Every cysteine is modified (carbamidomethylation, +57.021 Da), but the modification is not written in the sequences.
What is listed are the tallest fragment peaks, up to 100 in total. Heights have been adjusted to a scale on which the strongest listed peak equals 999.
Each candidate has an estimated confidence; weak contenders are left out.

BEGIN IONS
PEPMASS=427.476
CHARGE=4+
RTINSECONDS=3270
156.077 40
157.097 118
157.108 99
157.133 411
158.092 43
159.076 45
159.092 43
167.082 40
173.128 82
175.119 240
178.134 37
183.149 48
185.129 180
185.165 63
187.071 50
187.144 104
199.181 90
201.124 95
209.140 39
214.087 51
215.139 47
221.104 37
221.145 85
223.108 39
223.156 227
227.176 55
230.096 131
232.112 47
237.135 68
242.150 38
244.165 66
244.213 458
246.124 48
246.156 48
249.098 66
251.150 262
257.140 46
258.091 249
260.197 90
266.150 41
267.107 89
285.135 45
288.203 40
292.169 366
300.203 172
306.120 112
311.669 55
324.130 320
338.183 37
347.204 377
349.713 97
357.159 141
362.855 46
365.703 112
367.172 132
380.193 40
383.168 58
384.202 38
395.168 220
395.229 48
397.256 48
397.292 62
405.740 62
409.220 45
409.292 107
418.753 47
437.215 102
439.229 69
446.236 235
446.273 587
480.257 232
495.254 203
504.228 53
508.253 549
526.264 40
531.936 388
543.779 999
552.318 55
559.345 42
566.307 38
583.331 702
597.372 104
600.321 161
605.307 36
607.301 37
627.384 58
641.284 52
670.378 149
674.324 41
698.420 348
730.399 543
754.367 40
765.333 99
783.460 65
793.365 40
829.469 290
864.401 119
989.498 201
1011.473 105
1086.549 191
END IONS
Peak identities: 543.779: y9 2+, 583.331: y5, 446.273: y4, 508.253: b5, 730.399: y6, 157.133: a2, 531.936: y14 3+, 347.204: y3, 292.169: y5 2+, 324.130: internal GEH, 829.469: y7, 251.150: internal HL, 258.091: internal PC, 175.119: y1, 446.236: y11 3+, 480.257: a5, 223.156: internal HL-CO, 395.168: internal AGEH, 495.254: y8 2+, 989.498: y8, 1086.549: y9, 185.129: b2, 600.321: y10 2+, 357.159: internal PCV, 230.096: internal PC-CO, 306.120: internal GEH-H2O, 365.703: y6 2+, 437.215: internal GEHL, 157.108: y1-H2O, 201.124: internal VT, 267.107: internal EH, 173.128: internal VT-CO, 237.135: internal HV, 249.098: internal EH-H2O, 504.228: internal PCVF, 641.284: internal PCVFH, 187.071: internal GE, 246.156: y2, 362.855: y9 3+, 257.140: internal FH-CO, 159.076: internal GE-CO, 285.135: internal FH, 409.220: internal HVTA, 158.092: y1-NH3, 380.193: internal EHL, 209.140: internal HV-CO, 566.307: y5-NH3, 384.202: internal VFH, 242.150: b3, 338.183: internal HVT
Possible sequences:
#1 IAGEHLPCVFHVTAR, 0.99
PTMs: only the fixed ones; Chemical formula: C76H119N23O20S; Theoretical neutral mass: 1705.8722 Da; Share of listed intensity explained: 71%; Bonds covered: 14 of 14; Protein match: pyruvate dehydrogenase (NADP(+)) (EHI_051060, C4LTX6); Residues: 96-110; Protein's organism: Entamoeba histolytica; Observed mass: 1705.875 Da

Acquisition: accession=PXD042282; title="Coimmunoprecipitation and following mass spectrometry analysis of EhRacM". The sample was taken from Entamoeba histolytica HM-1:IMSS. Experimental condition: strain: HM-1:IMSS; material: trophozoites; genotype: empty vector (pEhEx-HA mock); treatment: DSP crosslinking; medium: BIS medium; extract: anti-HA co-immunoprecipitation eluate. Proteolytic enzyme: trypsin. Acquired on Orbitrap Fusion Lumos.